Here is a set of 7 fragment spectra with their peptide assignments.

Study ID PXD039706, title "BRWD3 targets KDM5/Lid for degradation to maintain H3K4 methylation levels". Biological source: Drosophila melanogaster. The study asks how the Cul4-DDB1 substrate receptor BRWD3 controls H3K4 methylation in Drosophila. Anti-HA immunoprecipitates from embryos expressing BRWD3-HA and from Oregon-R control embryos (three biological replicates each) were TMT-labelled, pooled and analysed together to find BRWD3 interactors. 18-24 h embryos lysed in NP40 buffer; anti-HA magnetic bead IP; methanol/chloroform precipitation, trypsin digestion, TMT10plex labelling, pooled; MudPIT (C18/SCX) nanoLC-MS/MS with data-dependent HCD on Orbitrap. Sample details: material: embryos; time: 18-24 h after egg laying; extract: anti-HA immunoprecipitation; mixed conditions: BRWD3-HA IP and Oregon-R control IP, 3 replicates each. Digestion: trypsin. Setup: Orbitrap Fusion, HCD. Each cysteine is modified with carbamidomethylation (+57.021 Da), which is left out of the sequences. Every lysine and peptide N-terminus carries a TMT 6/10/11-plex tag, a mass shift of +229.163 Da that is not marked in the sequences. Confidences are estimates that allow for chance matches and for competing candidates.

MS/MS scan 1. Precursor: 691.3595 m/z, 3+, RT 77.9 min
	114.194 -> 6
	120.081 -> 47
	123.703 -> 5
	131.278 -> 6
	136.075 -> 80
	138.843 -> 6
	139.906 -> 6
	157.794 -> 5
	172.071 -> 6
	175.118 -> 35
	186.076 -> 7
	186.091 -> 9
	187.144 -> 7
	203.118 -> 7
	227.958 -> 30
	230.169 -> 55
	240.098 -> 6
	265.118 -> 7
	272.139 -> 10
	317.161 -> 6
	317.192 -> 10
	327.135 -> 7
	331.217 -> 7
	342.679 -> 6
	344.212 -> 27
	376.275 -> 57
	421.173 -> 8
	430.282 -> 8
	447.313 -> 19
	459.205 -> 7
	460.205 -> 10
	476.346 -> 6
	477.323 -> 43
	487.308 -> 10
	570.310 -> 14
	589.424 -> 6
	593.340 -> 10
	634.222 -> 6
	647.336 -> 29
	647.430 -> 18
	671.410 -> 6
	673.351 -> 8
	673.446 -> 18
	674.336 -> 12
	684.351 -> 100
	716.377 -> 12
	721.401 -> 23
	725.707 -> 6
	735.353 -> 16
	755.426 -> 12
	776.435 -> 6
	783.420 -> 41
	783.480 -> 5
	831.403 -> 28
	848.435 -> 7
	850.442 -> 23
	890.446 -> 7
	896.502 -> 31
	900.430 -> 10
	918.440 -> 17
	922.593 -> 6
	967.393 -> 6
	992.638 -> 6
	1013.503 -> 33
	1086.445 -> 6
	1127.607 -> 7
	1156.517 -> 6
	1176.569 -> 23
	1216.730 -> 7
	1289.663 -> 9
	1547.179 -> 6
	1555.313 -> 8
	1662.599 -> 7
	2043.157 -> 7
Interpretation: NPENVLYYEQYIAAR
Est. probability: 99%
Alternative assignments: none found
Matched intensity: 46%
Bond coverage: 12 of 14
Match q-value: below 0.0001
Peak annotations: 136.075 is imm. Y, 175.118 is y1, 230.169 is cleaved tag, 317.192 is y3, 344.212 is b1, 421.173 is internal YEQ, 430.282 is y4, 570.310 is b3, 593.340 is y5, 684.351 is b4, 721.401 is y6, 755.426 is a5, 783.420 is b5, 850.442 is y7, 896.502 is b6, 1013.503 is y8, 1176.569 is y9, 1289.663 is y10

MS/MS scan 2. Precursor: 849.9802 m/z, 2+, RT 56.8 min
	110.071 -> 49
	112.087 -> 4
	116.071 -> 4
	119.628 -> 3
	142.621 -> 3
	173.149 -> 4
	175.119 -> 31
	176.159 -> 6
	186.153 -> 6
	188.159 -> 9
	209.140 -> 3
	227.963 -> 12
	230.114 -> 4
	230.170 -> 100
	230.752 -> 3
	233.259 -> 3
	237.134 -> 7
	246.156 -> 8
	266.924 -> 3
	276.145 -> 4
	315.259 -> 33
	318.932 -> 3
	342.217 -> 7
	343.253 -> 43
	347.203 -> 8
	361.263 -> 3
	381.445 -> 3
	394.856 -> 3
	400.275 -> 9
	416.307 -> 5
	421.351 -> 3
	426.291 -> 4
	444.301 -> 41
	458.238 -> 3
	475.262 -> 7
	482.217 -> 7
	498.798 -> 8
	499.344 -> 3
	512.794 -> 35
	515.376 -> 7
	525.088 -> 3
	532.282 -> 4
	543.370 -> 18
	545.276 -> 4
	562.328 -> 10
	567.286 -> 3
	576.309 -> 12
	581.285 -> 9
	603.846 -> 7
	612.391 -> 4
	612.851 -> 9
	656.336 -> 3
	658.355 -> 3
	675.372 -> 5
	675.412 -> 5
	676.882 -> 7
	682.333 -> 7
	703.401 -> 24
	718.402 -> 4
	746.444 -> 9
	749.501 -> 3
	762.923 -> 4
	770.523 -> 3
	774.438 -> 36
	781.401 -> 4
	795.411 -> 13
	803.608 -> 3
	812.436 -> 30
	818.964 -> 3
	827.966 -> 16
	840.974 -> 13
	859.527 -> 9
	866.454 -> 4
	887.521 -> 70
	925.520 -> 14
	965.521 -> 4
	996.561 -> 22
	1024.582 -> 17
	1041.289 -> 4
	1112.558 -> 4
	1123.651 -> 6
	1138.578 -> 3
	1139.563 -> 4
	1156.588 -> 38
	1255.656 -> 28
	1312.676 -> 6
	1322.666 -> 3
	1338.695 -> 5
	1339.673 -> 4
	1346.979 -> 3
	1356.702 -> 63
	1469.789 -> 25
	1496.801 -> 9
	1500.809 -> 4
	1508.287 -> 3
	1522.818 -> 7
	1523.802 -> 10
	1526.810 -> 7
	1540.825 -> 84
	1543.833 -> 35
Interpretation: LTVCALHVTQTAR
Est. probability: 99%
Alternative assignments: none found
Matched intensity: 70%
Bond coverage: 12 of 12
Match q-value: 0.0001
Peak annotations: 110.071 is imm. H, 112.087 is imm. R-NH3, 175.119 is y1, 209.140 is internal HV-CO, 230.114 is internal TQ, 230.170 is cleaved tag, 237.134 is internal HV, 246.156 is y2, 315.259 is a1, 343.253 is b1, 347.203 is y3, 416.307 is a2, 426.291 is b2-H2O, 444.301 is b2, 458.238 is y4-NH3, 475.262 is y4, 482.217 is internal CALH, 512.794 is b7 2+, 515.376 is a3, 543.370 is b3, 562.328 is b8 2+, 576.309 is y5, 603.846 is b9-H2O 2+, 612.851 is b9 2+, 658.355 is y6-NH3, 675.372 is y6, 676.882 is b10 2+, 703.401 is b4, 718.402 is b11-H2O 2+, 746.444 is a5, 762.923 is b12 2+, 774.438 is b5, 795.411 is y7-NH3, 812.436 is y7, 840.974 is precursor-H2O 2+, 859.527 is a6, 887.521 is b6, 925.520 is y8, 996.561 is y9, 1024.582 is b7, 1123.651 is b8, 1138.578 is y10-H2O, 1139.563 is y10-NH3, 1156.588 is y10, 1255.656 is y11, 1338.695 is y12-H2O, 1339.673 is y12-NH3, 1356.702 is y12

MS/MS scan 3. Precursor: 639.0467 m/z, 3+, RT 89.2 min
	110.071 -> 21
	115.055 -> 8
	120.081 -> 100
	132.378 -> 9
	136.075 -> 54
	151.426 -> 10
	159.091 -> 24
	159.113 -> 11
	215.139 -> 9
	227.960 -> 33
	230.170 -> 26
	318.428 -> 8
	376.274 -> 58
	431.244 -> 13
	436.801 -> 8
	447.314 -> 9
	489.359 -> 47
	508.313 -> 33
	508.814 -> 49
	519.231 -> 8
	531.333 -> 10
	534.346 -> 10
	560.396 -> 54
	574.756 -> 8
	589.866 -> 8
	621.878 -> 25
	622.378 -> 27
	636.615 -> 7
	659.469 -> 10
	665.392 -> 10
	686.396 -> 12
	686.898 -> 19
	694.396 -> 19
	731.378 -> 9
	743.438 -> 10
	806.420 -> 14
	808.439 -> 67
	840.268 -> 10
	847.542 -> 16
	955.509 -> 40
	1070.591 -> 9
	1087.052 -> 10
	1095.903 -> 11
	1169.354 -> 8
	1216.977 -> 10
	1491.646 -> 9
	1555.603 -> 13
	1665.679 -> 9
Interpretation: LSTYNFLTSVAIK
Est. probability: 99%
Alternative assignments: none found
Matched intensity: 51%
Bond coverage: 9 of 12
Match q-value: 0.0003
Peak annotations: 120.081 is imm. F, 136.075 is imm. Y, 215.139 is internal LT, 230.170 is cleaved tag, 376.274 is y1, 489.359 is y2, 531.333 is b3, 560.396 is y3, 659.469 is y4, 694.396 is b4, 808.439 is b5, 847.542 is y6, 955.509 is b6

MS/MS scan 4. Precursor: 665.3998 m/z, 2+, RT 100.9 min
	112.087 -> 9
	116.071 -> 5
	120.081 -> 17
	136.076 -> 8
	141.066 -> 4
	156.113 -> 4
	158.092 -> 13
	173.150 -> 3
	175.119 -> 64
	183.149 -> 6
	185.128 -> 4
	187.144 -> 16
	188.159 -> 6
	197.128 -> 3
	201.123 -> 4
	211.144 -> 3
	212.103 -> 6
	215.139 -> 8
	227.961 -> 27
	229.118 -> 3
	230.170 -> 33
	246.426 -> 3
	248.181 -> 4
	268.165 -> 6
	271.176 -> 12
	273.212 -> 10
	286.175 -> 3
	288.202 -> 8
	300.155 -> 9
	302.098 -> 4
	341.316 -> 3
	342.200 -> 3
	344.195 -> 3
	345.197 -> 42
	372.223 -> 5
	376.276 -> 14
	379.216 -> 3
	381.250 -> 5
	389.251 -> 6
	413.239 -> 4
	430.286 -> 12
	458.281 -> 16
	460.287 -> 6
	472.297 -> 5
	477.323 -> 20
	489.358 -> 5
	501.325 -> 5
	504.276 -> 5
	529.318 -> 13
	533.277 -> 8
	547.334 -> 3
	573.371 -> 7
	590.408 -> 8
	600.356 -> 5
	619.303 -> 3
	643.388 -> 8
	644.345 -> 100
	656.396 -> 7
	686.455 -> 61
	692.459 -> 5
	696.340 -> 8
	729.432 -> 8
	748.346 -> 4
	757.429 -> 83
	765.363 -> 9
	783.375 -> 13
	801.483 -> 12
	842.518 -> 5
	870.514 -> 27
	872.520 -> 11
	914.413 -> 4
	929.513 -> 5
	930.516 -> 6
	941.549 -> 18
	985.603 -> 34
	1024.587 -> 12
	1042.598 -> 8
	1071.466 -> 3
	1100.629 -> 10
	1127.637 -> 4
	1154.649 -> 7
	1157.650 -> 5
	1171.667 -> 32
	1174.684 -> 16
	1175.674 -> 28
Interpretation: DLADLLATLR
Est. probability: 99%
Alternative assignments: none found
Matched intensity: 66%
Bond coverage: 9 of 9
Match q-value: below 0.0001
Peak annotations: 112.087 is imm. R-NH3, 158.092 is y1-NH3, 175.119 is y1, 185.128 is internal LA, 187.144 is internal TL-CO, 197.128 is internal TL-H2O, 201.123 is internal DL-CO, 215.139 is internal TL, 229.118 is internal DL, 230.170 is cleaved tag, 268.165 is internal LAT-H2O, 271.176 is y2-NH3, 286.175 is internal LAT, 288.202 is y2, 300.155 is internal LAD, 342.200 is internal DLL, 345.197 is b1, 372.223 is y3-NH3, 389.251 is y3, 413.239 is internal LADL, 430.286 is a2, 458.281 is b2, 460.287 is y4, 501.325 is a3, 529.318 is b3, 573.371 is y5, 644.345 is b4, 656.396 is precursor-H2O 2+, 686.455 is y6, 729.432 is a5, 757.429 is b5, 801.483 is y7, 842.518 is a6, 870.514 is b6, 872.520 is y8, 941.549 is b7, 985.603 is y9, 1024.587 is b8-H2O, 1042.598 is b8

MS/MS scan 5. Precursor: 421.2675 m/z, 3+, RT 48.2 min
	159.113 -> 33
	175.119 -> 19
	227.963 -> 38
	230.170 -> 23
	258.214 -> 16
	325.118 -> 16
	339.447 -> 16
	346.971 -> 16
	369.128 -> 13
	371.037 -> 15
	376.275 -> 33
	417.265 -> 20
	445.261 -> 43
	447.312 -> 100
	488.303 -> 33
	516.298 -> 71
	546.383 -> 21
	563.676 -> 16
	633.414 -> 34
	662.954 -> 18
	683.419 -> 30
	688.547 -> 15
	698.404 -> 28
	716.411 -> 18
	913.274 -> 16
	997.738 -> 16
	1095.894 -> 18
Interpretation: GASAISVAK
Est. probability: 99%
Alternative assignments: none found
Matched intensity: 58%
Bond coverage: 7 of 8
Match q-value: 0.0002
Peak annotations: 230.170 is cleaved tag, 376.275 is y1, 417.265 is a3, 445.261 is b3, 447.312 is y2, 488.303 is y8 2+, 516.298 is b4, 546.383 is y3, 633.414 is y4, 698.404 is b6-H2O, 716.411 is b6

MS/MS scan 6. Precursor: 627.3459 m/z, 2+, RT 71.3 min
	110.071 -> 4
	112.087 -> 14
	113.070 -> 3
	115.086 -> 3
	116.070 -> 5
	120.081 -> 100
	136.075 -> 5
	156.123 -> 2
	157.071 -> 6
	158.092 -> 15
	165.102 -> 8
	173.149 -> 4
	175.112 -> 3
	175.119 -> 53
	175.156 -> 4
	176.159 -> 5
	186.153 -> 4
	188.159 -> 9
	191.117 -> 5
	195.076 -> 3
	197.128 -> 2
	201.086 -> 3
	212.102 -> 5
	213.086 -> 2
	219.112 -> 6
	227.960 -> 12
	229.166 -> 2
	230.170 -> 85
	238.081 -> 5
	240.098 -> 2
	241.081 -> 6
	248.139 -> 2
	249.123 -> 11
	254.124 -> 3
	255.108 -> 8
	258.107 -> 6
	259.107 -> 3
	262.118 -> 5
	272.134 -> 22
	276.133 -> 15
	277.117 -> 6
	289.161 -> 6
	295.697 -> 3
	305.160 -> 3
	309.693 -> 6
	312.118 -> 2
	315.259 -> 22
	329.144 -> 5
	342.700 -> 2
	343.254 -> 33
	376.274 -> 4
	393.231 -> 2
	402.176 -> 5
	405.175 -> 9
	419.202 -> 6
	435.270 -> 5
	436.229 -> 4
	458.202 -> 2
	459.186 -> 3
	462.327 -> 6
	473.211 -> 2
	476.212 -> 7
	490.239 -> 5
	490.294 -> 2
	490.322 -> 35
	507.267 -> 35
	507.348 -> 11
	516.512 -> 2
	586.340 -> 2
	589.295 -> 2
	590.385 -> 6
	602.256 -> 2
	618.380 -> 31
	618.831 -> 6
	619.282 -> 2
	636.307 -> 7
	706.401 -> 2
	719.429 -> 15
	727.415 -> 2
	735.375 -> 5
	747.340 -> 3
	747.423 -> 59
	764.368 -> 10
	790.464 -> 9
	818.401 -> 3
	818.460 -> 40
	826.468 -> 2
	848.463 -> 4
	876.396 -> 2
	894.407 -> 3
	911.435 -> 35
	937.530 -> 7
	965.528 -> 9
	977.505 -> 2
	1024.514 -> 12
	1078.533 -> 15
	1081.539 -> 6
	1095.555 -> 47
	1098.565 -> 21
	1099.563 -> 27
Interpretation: LFQEAFNR
Est. probability: 99%
Alternative assignments: none found
Matched intensity: 68%
Bond coverage: 7 of 7
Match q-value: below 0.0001
Peak annotations: 112.087 is imm. R-NH3, 120.081 is imm. F, 158.092 is y1-NH3, 175.119 is y1, 191.117 is internal AF-CO, 201.086 is internal EA, 219.112 is internal AF, 230.170 is cleaved tag, 240.098 is internal QE-H2O, 248.139 is internal FQ-CO, 258.107 is internal QE, 262.118 is internal FN, 272.134 is y2-NH3, 276.133 is internal FQ, 289.161 is y2, 315.259 is a1, 329.144 is internal QEA, 343.254 is b1, 405.175 is internal FQE, 419.202 is y3-NH3, 436.229 is y3, 462.327 is a2, 476.212 is internal FQEA, 490.239 is y4-NH3, 490.322 is b2, 507.267 is y4, 590.385 is a3, 618.380 is b3, 618.831 is precursor-NH3 2+, 619.282 is y5-NH3, 636.307 is y5, 719.429 is a4, 747.340 is y6-NH3, 747.423 is b4, 764.368 is y6, 790.464 is a5, 818.460 is b5, 894.407 is y7-NH3, 911.435 is y7, 937.530 is a6, 965.528 is b6

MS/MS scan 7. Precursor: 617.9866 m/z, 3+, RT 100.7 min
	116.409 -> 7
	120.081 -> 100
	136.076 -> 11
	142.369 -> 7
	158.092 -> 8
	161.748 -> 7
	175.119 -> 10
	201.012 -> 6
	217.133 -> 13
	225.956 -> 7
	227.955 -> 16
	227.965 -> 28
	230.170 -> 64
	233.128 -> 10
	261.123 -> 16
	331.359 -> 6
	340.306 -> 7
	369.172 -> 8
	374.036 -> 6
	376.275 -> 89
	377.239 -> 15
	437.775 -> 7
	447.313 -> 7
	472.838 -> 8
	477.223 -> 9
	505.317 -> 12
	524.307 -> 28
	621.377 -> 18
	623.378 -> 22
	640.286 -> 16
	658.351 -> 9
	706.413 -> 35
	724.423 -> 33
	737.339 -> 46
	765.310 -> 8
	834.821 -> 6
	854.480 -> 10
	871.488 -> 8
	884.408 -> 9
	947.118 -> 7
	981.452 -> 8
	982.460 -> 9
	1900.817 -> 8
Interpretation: FFVTFPFPYMNGR
Est. probability: 99%
Alternative assignments: none found
Matched intensity: 61%
Bond coverage: 10 of 12
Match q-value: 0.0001
Peak annotations: 120.081 is imm. F, 136.076 is imm. Y, 158.092 is y1-NH3, 175.119 is y1, 230.170 is cleaved tag, 233.128 is internal PY-CO, 261.123 is internal PY, 369.172 is y6 2+, 377.239 is b1, 477.223 is y4, 524.307 is b2, 623.378 is b3, 640.286 is y5, 706.413 is b4-H2O, 724.423 is b4, 737.339 is y6, 871.488 is b5, 884.408 is y7, 981.452 is y8, 982.460 is y8 M+1